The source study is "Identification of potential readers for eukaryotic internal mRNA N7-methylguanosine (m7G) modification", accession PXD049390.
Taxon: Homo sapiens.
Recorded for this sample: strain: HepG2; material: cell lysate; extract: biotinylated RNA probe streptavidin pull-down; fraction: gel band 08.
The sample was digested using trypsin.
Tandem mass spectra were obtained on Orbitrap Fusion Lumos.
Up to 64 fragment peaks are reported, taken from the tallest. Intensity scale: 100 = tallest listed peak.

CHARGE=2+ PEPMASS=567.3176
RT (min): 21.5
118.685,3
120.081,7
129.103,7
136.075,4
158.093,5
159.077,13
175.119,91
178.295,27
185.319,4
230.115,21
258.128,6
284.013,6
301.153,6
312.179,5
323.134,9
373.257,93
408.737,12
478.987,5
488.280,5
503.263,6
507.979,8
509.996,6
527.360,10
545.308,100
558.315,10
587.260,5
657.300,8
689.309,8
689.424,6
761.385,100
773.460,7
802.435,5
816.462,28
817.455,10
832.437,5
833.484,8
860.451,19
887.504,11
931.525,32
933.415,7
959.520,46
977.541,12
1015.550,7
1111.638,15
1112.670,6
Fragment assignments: 158.093: y1-17; 159.077: b2; 175.119: y1; 230.115: b3; 301.153: b4; 312.179: y5^2; 373.257: y3; 408.737: y7-17^2; 488.280: y9^2; 558.315: p-18^2; 761.385: b8; 816.462: y7-17; 833.484: y7; 860.451: b9; 887.504: y8-17; 931.525: a10; 959.520: b10; 1015.550: y10-17
Putative peptide: TGAAPIIDVVR and a sodium ion in place of a proton (+21.982 Da), position not fixed by the fragments
Match probability: 0.90
Organism: Homo sapiens